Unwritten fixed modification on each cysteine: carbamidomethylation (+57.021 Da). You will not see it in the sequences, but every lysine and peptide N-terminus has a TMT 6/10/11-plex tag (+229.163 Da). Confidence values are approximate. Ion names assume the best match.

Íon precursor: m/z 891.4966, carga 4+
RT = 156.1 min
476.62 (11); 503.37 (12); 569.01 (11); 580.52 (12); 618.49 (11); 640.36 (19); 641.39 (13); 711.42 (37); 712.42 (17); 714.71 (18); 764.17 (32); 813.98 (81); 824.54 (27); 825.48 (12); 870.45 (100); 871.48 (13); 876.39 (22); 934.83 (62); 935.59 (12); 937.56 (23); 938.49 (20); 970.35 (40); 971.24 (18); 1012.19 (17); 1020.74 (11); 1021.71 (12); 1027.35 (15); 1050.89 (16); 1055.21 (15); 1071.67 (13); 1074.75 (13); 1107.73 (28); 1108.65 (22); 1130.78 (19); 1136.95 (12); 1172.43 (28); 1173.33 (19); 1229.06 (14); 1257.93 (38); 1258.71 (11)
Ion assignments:
ion	m/z
y4	503.37
y5 +H	640.36
y6 +A	711.42
y7 +L	824.54
y8 +I	937.56
y10 +GI	1107.73
b11++	714.71
b12++ +V	764.17
b13++ +V	813.98
b15++ +IE	934.83
b16++ +A	970.35
b19++ +CDE	1172.43
y21+++ or b14++	870.45
y6 isotope	712.42
y7 isotope	825.48
y10 isotope	1108.65
Assignment: IAAPSGSAADKVVIEACDELGIILAHTNLR - 99%
Modified residues: only the fixed ones
Mass error: -0.6 ppm
Matched intensity: 60%
Bonds covered: 12 of 29
Species: Homo sapiens
Measured neutral mass: 3561.957 Da
Specificity: one end was not made by the enzyme

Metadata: Organism of origin: Homo sapiens. Enzyme used for proteolysis: trypsin. Instrument: Orbitrap Fusion Lumos (fragmentation by CID). Fragments were measured at unit resolution, so match them within 0.5 m/z.